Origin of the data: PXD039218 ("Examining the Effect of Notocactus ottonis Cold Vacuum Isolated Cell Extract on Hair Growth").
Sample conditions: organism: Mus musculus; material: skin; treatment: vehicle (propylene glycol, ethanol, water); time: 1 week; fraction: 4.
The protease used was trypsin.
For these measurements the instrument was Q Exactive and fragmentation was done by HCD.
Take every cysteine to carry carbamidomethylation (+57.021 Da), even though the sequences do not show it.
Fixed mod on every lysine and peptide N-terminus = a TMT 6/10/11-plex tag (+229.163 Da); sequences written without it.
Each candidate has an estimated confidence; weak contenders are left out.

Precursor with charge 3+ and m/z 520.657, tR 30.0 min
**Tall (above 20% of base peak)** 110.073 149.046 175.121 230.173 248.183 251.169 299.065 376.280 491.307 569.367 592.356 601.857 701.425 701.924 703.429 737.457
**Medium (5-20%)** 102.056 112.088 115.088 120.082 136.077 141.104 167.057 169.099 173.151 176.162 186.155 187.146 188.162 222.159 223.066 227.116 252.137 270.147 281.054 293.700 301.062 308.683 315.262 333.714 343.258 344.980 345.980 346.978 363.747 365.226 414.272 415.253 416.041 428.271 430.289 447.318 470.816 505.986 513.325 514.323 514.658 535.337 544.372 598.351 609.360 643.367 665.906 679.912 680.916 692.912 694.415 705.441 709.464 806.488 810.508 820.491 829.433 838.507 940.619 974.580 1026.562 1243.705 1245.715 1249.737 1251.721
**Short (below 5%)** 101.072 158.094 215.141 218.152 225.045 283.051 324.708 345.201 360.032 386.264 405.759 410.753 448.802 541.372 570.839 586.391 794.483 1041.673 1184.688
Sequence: LSRPATITDK - 0.90
Formula: C63[13C]8H124N16[15N]2O20; Calculated monoisotopic mass: 1558.9448 Da; Intensity explained: 38%; Backbone bonds with an ion: 8 of 9; Measured neutral mass: 1558.949 Da; Stretches of unproven order: P4-A5
Annotation:
| m/z | ion |
|---|---|
| 376.28 | y1 |
| 491.31 | y2 |
| 592.36 | y3 |
| 705.44 | y4 |
| 806.49 | y5 |
| 974.58 | y7 |
| 609.36 | y9++ |
| 343.26 | b1 |
| 430.29 | b2 |
| 586.39 | b3 |
| 293.70 | b3++ |
| 428.27 | b6++ |
| 535.34 | b8++ |
| 1184.69 | b9 |
| 569.37 | b3-NH3 |
| 333.71 | b4-NH3++ |
| 737.46 | b5-NH3 |
| 838.51 | b6-NH3 |
| 315.26 | a1 |
| 514.66 | parent-H2O+++ |
| 252.14 | int(PAT-H2O) |
| 270.15 | int(PAT) |
| 112.09 | immonium R-NH3 |
| 230.17 | tag ion |